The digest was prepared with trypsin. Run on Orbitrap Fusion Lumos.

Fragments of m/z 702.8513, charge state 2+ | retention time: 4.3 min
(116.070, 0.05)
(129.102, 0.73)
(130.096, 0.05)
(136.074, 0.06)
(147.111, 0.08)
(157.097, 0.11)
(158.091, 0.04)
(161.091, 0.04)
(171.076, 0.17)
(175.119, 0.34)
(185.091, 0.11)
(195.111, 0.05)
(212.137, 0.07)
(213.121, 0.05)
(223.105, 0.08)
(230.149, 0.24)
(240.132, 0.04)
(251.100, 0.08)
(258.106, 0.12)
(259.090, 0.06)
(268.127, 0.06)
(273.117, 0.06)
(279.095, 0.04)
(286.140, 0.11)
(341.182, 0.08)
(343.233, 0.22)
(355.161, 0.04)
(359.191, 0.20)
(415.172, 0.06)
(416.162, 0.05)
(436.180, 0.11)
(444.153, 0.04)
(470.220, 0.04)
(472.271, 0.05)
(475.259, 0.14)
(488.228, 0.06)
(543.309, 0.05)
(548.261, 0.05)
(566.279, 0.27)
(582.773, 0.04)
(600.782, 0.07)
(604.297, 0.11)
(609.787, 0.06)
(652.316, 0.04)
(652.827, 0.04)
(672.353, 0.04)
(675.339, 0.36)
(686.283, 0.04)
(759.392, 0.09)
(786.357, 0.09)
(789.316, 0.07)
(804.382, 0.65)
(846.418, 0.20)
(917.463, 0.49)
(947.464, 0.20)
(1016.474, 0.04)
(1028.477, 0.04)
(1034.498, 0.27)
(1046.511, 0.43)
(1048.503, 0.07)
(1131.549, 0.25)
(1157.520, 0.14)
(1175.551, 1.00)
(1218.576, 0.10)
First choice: TKEEIEAEATQR
Posterior probability: 0.99
Formula: C57H97N17O24; Theoretical neutral mass: 1403.6892 Da; Precursor mass error: -0.8 ppm; Intensity explained: 47%; Cleavages seen: 8 of 11; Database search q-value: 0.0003
Annotated peaks:
m/z 158.091: y1-17
m/z 175.119: y1
m/z 212.137: b2-18
m/z 213.121: b2-17
m/z 230.149: b2
m/z 259.090: EE internal
m/z 341.182: b3-18
m/z 359.191: b3
m/z 470.220: b4-18
m/z 475.259: y4
m/z 488.228: b4
m/z 604.297: y5
m/z 675.339: y6
m/z 804.382: y7
m/z 917.463: y8
m/z 1046.511: y9
m/z 1175.551: y10
Likely interfering peptide: STSPSTSSEAEPVK, charge 2, m/z 703.83; its peaks: y1 147.111, y3 343.233, y5 543.309, y6 672.353, y8 846.418, y9 947.464, y10 1034.498, y11 1131.549, y12 1218.576